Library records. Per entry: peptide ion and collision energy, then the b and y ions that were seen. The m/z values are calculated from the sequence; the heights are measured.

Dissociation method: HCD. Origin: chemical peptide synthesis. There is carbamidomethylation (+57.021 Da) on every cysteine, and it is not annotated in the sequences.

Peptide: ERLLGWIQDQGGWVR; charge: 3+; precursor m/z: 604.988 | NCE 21
175.12	110	y1
274.19	100	y2
286.15	20	b2
351.69	70	y6^2
378.21	250	b6^2
399.24	30	b3
409.20	100	y7^2
434.76	290	b7^2
460.27	60	y3
473.23	390	y8^2
498.78	260	b8^2
512.32	140	b4
517.29	140	y4
529.77	210	y9^2
556.30	170	b9^2
569.34	100	b5
574.31	729	y5
620.33	180	b10^2
622.81	40	y10^2
648.84	100	b11^2
651.32	60	y11^2
677.35	30	b12^2
702.37	290	y6
755.42	999	b6
770.39	40	b13^2
817.40	869	y7
819.92	30	b14^2
868.50	609	b7
945.45	629	y8
996.56	140	b8
1058.54	70	y9
1111.59	60	b9

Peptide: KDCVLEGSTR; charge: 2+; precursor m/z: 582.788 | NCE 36
175.12	160	y1
244.13	160	b2
276.17	30	y2
363.20	30	y3
404.16	90	b3
420.22	490	y4
503.23	60	b4
549.26	420	y5
616.31	30	b5
662.35	869	y6
745.35	30	b6
761.42	430	y7
921.45	769	y8
1036.47	999	y9

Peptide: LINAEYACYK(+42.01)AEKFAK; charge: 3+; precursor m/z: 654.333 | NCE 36
147.11	509	y1
183.11	40	y3^2
218.15	529	y2
227.18	859	b2
341.22	290	b3
365.22	669	y3
493.31	749	y4
513.78	50	y8^2
593.80	460	y9^2
622.36	420	y5
629.32	430	y10^2
693.39	999	y6
710.85	320	y11^2
775.37	140	y12^2
810.89	130	y13^2
863.50	729	y7
867.91	60	y14^2
1026.56	739	y8
1186.59	749	y9
1257.63	779	y10
1420.69	380	y11
1549.74	110	y12

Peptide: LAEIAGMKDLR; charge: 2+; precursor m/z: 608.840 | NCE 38
175.12	340	y1
185.13	579	b2
288.20	999	y2
314.17	420	b3
360.20	20	y6^2
395.72	110	y7^2
403.23	30	y3
427.26	20	b4
452.26	30	y8^2
516.78	20	y9^2
531.32	70	y4
552.30	80	y10^2
662.37	20	y5
719.39	450	y6
790.42	759	y7
903.51	220	y8
929.48	30	b9
1032.55	190	y9
1103.59	90	y10

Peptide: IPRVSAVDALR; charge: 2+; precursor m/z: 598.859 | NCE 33
175.12	539	y1
211.14	20	b2
288.20	20	y2
359.24	999	y3
367.25	90	b3
419.74	80	b8^2
455.26	50	b9^2
466.31	20	b4
474.27	30	y4
493.79	190	y9^2
542.32	210	y10^2
573.34	30	y5
624.38	30	b6
644.37	40	y6
723.45	50	b7
731.40	140	y7
830.47	220	y8
838.48	809	b8
909.52	190	b9
1022.60	170	b10

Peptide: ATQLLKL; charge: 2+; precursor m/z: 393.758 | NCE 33
132.10	340	y1
173.09	340	b2
260.20	999	y2
301.15	130	b3
373.28	340	y3
414.23	130	b4
486.36	300	y4
614.42	180	y5
715.47	70	y6

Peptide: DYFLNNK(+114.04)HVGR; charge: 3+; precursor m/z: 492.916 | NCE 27
175.12	20	y1
232.14	110	y2
279.10	200	b2
331.21	70	y3
355.71	20	y5^2
412.73	70	y6^2
426.17	50	b3
468.27	110	y4
469.75	390	y7^2
526.29	559	y8^2
599.83	999	y9^2
681.36	20	y10^2
710.41	30	y5
824.45	40	y6
938.49	50	y7